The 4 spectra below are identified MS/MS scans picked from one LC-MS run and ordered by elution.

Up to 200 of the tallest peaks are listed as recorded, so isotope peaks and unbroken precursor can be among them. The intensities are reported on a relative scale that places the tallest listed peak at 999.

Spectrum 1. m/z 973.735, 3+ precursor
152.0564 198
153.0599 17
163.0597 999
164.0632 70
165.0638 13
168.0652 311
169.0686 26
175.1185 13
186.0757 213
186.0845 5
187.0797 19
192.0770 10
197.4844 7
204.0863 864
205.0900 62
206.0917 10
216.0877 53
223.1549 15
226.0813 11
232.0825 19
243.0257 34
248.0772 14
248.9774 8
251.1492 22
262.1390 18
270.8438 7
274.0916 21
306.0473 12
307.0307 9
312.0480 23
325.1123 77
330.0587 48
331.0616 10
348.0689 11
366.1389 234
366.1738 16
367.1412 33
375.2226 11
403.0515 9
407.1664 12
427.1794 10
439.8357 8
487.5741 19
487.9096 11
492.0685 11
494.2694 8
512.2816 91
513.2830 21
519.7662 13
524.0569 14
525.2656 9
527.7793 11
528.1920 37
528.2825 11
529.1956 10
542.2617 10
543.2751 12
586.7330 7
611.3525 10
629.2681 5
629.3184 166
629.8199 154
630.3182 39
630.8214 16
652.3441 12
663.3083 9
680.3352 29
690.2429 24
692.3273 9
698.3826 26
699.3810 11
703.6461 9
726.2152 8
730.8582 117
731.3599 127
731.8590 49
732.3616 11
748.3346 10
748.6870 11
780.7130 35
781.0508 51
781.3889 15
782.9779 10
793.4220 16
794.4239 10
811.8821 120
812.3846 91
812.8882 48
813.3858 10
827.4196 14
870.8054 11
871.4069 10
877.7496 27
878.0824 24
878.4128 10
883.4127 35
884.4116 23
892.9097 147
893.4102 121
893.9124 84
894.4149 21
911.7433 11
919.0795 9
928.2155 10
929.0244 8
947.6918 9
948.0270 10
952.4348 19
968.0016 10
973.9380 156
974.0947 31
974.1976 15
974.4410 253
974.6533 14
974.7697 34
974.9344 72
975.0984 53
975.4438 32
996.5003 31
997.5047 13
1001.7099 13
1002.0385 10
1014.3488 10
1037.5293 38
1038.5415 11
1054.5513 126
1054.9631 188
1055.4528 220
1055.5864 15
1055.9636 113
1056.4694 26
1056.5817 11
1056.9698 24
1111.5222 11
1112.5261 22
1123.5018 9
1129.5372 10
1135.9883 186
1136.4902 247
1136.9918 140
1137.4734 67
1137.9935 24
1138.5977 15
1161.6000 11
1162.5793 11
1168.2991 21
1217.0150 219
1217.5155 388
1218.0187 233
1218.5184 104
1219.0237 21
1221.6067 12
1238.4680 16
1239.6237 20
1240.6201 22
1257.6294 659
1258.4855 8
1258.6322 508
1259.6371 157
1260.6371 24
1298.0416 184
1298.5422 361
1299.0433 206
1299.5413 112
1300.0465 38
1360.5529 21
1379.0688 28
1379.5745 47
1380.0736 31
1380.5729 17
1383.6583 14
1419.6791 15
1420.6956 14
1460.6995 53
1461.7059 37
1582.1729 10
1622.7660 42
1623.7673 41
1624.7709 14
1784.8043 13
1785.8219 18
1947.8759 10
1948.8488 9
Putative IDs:
#1 IVN[+1864.6342]ESHLDK: 90%
Fragment ions: ox HexNAc-2H2O at 168.0652 | ox HexNAc-2H2O M+1 at 169.0686 | ox HexNAc-H2O at 186.0757 | ox HexNAc-H2O M+1 at 187.0797 | ox HexNAc at 204.0863 | ox HexNAc M+1 at 205.0900 | ox HexNAc M+2 at 206.0917 | internal-HL-CO at 223.1549 | internal-HL at 251.1492 | y_2 at 262.1390 | ox HexHexNAc at 366.1389 | internal-HLD at 366.1738 | ox HexHexNAc M+1 at 367.1412 | y_3 at 375.2226 | Y2+++ at 487.5741 | Y2+++ M+1 at 487.9096 | y_4-H2O at 494.2694 | y_4 at 512.2816 | y_4 M+1 at 513.2830 | Y0++ at 527.7793 | ox Hex2HexNAc at 528.1920 | Y0++ M+1 at 528.2825 | ox Hex2HexNAc M+1 at 529.1956 | b_5 at 543.2751 | Y1++ at 629.3184 | Y1++ M+1 at 629.8199 | Y1++ M+2 at 630.3182 | Y1++ M+3 at 630.8214 | a_6 at 652.3441 | b_6 at 680.3352 | Y2++ at 730.8582 | Y2++ M+1 at 731.3599 | Y2++ M+2 at 731.8590 | Y2++ M+3 at 732.3616 | b_7 at 793.4220 | b_7 M+1 at 794.4239 | Y3++ at 811.8821 | Y3++ M+1 at 812.3846 | Y3++ M+2 at 812.8882 | Y3++ M+3 at 813.3858 | Y4++ at 892.9097 | Y4++ M+1 at 893.4102 | Y4++ M+2 at 893.9124 | Y4++ M+3 at 894.4149 | Y0 at 1054.5513 | Y1 at 1257.6294 | Y1 M+1 at 1258.6322 | Y1 M+2 at 1259.6371 | Y1 M+3 at 1260.6371 | Y2 at 1460.6995 | Y2 M+1 at 1461.7059 | Y3 at 1622.7660 | Y3 M+1 at 1623.7673 | Y3 M+2 at 1624.7709 | Y4 at 1784.8043 | Y4 M+1 at 1785.8219

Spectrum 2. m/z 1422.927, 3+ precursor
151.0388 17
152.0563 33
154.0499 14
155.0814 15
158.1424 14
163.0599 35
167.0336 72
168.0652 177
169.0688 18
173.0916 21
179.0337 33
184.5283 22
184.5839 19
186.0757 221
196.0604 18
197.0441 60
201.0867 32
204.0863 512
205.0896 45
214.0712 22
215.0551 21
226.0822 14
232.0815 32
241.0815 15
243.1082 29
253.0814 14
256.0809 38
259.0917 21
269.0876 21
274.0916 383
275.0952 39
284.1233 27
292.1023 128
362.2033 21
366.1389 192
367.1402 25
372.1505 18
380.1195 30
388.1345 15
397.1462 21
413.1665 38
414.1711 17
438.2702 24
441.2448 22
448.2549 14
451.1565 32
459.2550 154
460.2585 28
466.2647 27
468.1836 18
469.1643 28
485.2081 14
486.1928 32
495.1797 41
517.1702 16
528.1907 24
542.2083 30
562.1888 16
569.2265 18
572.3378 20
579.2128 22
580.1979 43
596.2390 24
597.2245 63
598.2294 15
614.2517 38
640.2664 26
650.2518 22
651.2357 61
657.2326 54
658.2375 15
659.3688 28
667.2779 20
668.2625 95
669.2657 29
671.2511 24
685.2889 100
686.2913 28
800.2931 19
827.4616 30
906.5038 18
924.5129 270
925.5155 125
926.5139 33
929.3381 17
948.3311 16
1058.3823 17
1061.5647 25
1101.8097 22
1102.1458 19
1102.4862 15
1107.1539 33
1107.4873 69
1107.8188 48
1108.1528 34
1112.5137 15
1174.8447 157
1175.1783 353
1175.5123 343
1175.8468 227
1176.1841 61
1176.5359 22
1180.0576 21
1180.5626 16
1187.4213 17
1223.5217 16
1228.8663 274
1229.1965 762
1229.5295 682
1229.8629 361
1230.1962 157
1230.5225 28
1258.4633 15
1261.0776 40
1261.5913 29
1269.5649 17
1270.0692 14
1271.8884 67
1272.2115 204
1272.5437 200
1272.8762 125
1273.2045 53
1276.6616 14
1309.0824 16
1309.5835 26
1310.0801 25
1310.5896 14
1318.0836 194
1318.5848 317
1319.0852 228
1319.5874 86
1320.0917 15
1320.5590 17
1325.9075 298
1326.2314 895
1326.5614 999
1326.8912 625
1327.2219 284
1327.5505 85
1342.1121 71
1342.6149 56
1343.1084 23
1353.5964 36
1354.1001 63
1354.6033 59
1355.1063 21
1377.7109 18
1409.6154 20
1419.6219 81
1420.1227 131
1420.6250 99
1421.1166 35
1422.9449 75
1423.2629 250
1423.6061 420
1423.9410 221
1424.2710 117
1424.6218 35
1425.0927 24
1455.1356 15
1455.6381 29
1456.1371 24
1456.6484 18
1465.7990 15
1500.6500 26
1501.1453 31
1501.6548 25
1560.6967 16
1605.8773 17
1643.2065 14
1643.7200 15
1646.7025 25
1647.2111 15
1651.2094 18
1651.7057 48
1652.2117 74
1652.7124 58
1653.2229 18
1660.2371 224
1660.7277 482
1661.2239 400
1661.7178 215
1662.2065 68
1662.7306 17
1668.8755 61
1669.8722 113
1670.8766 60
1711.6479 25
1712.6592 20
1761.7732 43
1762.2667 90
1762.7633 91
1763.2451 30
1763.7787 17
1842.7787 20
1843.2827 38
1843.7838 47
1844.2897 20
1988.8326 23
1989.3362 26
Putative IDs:
#1 AEGNNQAPGEEEEEEEEATNTHPPASLPSQK, carrying O-linked sugar of composition HexNAc1Hex1NeuAc2 (+947.323 Da) at an undetermined site: 90%
Fragment ions: internal-PG at 155.0814 | ox HexNAc-2H2O at 168.0652 | ox HexNAc-2H2O M+1 at 169.0688 | a_2 at 173.0916 | ox HexNAc-H2O at 186.0757 | b_2 at 201.0867 | ox HexNAc at 204.0863 | ox HexNAc M+1 at 205.0896 | internal-EE-H2O at 241.0815 | internal-NQ at 243.1082 | internal-EE at 259.0917 | ox NeuAc-H2O at 274.0916 | ox NeuAc-H2O M+1 at 275.0952 | internal-PGE at 284.1233 | ox NeuAc at 292.1023 | y_3 at 362.2033 | ox HexHexNAc at 366.1389 | ox HexHexNAc M+1 at 367.1402 | b_4 at 372.1505 | internal-EEE at 388.1345 | internal-PGEE at 413.1665 | internal-GNNQ at 414.1711 | y_4-H2O at 441.2448 | y_4 at 459.2550 | y_4 M+1 at 460.2585 | internal-PPASL at 466.2647 | b_5-H2O at 468.1836 | b_5-NH3 at 469.1643 | b_5 at 486.1928 | internal-PGEEE at 542.2083 | y_5 at 572.3378 | b_6-H2O at 596.2390 | b_6-NH3 at 597.2245 | b_6-NH3 M+1 at 598.2294 | b_6 at 614.2517 | ox HexHexNAcNeuAc at 657.2326 | ox HexHexNAcNeuAc M+1 at 658.2375 | y_6 at 659.3688 | b_7-H2O at 667.2779 | b_7-NH3 at 668.2625 | b_7-NH3 M+1 at 669.2657 | internal-PGEEEE at 671.2511 | b_7 at 685.2889 | b_7 M+1 at 686.2913 | y_8 at 827.4616 | y_9-H2O at 906.5038 | y_9 at 924.5129 | y_9 M+1 at 925.5155 | y_9 M+2 at 926.5139 | y_10 at 1061.5647 | Y0+++ at 1107.1539 | Y0+++ M+1 at 1107.4873 | Y0+++ M+2 at 1107.8188 | Y0+++ M+3 at 1108.1528 | Y1+++ at 1174.8447 | Y1+++ M+1 at 1175.1783 | Y1+++ M+2 at 1175.5123 | Y1+++ M+3 at 1175.8468 | y_21++ at 1176.5359 | y_23++ at 1269.5649 | y_23++ M+1 at 1270.0692 | y_24++ at 1318.0836 | y_24++ M+1 at 1318.5848 | y_24++ M+2 at 1319.0852 | y_24++ M+3 at 1319.5874 | y_25++ at 1353.5964 | y_25++ M+1 at 1354.1001 | y_25++ M+2 at 1354.6033 | y_25++ M+3 at 1355.1063 | y_13 at 1377.7109 | Y0++ at 1660.2371 | Y0++ M+1 at 1660.7277 | Y0++ M+2 at 1661.2239 | Y0++ M+3 at 1661.7178 | Y1++ at 1761.7732 | Y1++ M+1 at 1762.2667 | Y1++ M+2 at 1762.7633

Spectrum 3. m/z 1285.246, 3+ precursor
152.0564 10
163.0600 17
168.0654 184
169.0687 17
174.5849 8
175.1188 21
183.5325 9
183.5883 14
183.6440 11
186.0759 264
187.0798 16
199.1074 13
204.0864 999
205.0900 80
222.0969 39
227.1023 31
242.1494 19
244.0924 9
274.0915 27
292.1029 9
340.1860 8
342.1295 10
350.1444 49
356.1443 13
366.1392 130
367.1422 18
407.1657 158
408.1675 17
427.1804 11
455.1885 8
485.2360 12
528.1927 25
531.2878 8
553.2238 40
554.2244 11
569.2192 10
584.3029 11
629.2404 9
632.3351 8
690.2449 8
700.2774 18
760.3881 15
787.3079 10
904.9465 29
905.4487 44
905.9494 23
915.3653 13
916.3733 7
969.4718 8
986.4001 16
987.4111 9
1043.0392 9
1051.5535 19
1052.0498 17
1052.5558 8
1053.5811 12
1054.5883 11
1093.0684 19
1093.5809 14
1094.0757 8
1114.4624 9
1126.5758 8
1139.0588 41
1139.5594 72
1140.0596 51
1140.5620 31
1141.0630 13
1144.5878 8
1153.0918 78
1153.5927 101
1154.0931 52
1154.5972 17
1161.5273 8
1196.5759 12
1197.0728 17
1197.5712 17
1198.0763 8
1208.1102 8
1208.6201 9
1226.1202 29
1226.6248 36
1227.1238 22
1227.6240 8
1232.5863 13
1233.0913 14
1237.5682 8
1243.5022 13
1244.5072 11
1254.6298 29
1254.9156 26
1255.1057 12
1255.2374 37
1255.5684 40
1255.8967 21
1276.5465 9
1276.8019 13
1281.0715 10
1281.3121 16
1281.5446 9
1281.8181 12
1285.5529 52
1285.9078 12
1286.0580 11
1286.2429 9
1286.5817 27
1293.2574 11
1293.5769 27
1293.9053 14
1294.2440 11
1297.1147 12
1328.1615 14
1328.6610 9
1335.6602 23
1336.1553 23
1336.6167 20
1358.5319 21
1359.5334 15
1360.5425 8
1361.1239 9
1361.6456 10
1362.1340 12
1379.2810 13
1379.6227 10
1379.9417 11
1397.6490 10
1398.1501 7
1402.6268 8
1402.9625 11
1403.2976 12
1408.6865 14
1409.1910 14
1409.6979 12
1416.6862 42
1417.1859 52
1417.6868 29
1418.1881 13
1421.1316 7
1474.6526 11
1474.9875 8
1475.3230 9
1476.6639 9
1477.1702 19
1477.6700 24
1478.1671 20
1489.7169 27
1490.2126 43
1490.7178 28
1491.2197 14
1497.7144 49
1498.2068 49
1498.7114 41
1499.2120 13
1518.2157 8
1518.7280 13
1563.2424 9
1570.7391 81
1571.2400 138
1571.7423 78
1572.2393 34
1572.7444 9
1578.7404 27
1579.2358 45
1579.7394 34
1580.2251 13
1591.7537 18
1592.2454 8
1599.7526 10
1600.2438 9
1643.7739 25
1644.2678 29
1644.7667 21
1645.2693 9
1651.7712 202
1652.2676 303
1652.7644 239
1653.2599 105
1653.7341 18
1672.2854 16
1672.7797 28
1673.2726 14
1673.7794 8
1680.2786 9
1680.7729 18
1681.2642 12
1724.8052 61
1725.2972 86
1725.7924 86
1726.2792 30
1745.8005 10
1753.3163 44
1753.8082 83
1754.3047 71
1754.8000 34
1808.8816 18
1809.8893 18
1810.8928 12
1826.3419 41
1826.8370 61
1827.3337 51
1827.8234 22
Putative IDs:
#1 LQQDVLQFQKNQTNLER carrying about 1752 Da of N-glycan of unsettled composition: 90%
Fragment ions: ox HexNAc-2H2O at 168.0654 | ox HexNAc-2H2O M+1 at 169.0687 | y_1 at 175.1188 | ox HexNAc-H2O at 186.0759 | ox HexNAc-H2O M+1 at 187.0798 | ox HexNAc at 204.0864 | ox HexNAc M+1 at 205.0900 | b_2 at 242.1494 | internal-QD at 244.0924 | ox NeuAc-H2O at 274.0915 | ox HexHexNAc at 366.1392 | ox HexHexNAc M+1 at 367.1422 | b_4 at 485.2360 | ox Hex2HexNAc at 528.1927 | b_5 at 584.3029 | y_6 at 760.3881 | Y0++ at 1051.5535 | Y0++ M+1 at 1052.0498 | Y0++ M+2 at 1052.5558 | Y1++ at 1153.0918 | Y1++ M+1 at 1153.5927 | Y1++ M+2 at 1154.0931 | Y1++ M+3 at 1154.5972 | Y2++ at 1254.6298 | Y3++ at 1335.6602 | Y3++ M+1 at 1336.1553 | Y4++ at 1416.6862 | Y4++ M+1 at 1417.1859 | Y4++ M+2 at 1417.6868 | Y4++ M+3 at 1418.1881 | Y5++ at 1497.7144 | Y5++ M+1 at 1498.2068 | Y5++ M+2 at 1498.7114 | Y5++ M+3 at 1499.2120

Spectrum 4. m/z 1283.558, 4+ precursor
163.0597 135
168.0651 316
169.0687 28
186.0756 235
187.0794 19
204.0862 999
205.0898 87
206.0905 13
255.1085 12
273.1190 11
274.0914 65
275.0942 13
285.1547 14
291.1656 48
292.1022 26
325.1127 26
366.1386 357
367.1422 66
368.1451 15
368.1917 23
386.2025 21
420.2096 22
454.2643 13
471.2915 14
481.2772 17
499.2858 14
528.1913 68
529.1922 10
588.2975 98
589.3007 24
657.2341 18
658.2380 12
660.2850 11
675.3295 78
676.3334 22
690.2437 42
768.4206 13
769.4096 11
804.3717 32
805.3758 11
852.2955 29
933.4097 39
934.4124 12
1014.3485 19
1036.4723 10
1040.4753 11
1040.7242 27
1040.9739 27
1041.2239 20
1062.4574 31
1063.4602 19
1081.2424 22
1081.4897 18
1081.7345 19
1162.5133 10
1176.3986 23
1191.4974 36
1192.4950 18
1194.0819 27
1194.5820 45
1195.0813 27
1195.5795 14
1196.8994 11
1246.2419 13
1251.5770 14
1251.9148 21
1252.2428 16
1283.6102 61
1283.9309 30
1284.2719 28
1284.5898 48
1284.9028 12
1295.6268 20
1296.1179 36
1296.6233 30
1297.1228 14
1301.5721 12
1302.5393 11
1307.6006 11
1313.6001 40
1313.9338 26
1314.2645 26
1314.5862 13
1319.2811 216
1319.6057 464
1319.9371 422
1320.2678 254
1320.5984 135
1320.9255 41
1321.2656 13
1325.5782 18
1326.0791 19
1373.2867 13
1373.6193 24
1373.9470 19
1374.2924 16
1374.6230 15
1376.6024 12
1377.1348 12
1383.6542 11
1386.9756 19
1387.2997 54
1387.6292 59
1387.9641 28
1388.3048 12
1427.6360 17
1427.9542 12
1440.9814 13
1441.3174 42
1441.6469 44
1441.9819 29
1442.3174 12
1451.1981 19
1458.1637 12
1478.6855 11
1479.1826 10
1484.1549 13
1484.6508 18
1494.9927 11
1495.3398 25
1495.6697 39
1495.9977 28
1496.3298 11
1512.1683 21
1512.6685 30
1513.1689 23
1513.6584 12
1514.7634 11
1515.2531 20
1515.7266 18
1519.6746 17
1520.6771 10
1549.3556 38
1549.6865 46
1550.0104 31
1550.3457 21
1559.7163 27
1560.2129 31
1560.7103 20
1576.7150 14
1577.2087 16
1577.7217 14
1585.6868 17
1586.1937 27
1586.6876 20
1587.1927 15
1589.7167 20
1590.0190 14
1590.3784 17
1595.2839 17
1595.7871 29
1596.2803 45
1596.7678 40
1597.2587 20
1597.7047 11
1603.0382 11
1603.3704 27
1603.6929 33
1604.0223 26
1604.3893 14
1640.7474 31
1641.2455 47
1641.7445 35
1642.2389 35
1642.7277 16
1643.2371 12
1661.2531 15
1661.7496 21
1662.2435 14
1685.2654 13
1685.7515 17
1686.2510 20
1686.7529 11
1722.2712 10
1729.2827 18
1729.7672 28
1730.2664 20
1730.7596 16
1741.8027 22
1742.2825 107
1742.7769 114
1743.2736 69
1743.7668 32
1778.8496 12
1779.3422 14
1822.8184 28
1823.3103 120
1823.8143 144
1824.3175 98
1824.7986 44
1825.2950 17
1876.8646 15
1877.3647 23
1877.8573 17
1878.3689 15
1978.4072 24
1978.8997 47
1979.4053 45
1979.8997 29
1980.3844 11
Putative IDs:
#1 LGNTISSLFGGGTTPDAKENGTDTVQEEEESPAEGSK carrying about 1378 Da of N-glycan of unsettled composition: 90%
Fragment ions: ox HexNAc-2H2O at 168.0651 | ox HexNAc-2H2O M+1 at 169.0687 | ox HexNAc-H2O at 186.0756 | ox HexNAc-H2O M+1 at 187.0794 | ox HexNAc at 204.0862 | ox HexNAc M+1 at 205.0898 | ox HexNAc M+2 at 206.0905 | internal-GNT-H2O at 255.1085 | internal-GNT at 273.1190 | b_3 at 285.1547 | y_3 at 291.1656 | ox HexHexNAc at 366.1386 | ox HexHexNAc M+1 at 367.1422 | ox HexHexNAc M+2 at 368.1451 | b_4-H2O at 368.1917 | b_4 at 386.2025 | y_4 at 420.2096 | a_5 at 471.2915 | b_5-H2O at 481.2772 | b_5 at 499.2858 | ox Hex2HexNAc at 528.1913 | ox Hex2HexNAc M+1 at 529.1922 | y_6 at 588.2975 | y_6 M+1 at 589.3007 | y_12++ at 660.2850 | y_7 at 675.3295 | y_7 M+1 at 676.3334 | b_8-H2O at 768.4206 | b_8-NH3 at 769.4096 | y_8 at 804.3717 | y_8 M+1 at 805.3758 | y_9 at 933.4097 | y_9 M+1 at 934.4124 | Y2++++ at 1040.4753 | Y2++++ M+1 at 1040.7242 | Y2++++ M+2 at 1040.9739 | Y2++++ M+3 at 1041.2239 | y_10 at 1062.4574 | y_10 M+1 at 1063.4602 | y_11 at 1191.4974 | y_11 M+1 at 1192.4950 | Y0+++ at 1251.5770 | Y0+++ M+1 at 1251.9148 | Y0+++ M+2 at 1252.2428 | y_12-NH3 at 1302.5393 | Y1+++ at 1319.2811 | Y1+++ M+1 at 1319.6057 | Y1+++ M+2 at 1319.9371 | Y1+++ M+3 at 1320.2678 | Y2+++ at 1386.9756 | Y2+++ M+1 at 1387.2997 | Y2+++ M+2 at 1387.6292 | Y2+++ M+3 at 1387.9641 | Y3+++ at 1440.9814 | Y3+++ M+1 at 1441.3174 | Y3+++ M+2 at 1441.6469 | Y3+++ M+3 at 1441.9819 | y_29++ at 1484.1549 | y_29++ M+1 at 1484.6508 | Y4+++ at 1494.9927 | Y4+++ M+1 at 1495.3398 | Y4+++ M+2 at 1495.6697 | Y4+++ M+3 at 1495.9977 | y_14 at 1519.6746 | y_14 M+1 at 1520.6771 | Y0++ at 1876.8646 | Y0++ M+1 at 1877.3647 | Y0++ M+2 at 1877.8573 | Y0++ M+3 at 1878.3689 | Y1++ at 1978.4072 | Y1++ M+1 at 1978.8997 | Y1++ M+2 at 1979.4053 | Y1++ M+3 at 1979.8997

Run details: Proteins were digested with trypsin. The technique used to fragment the peptides was HCD.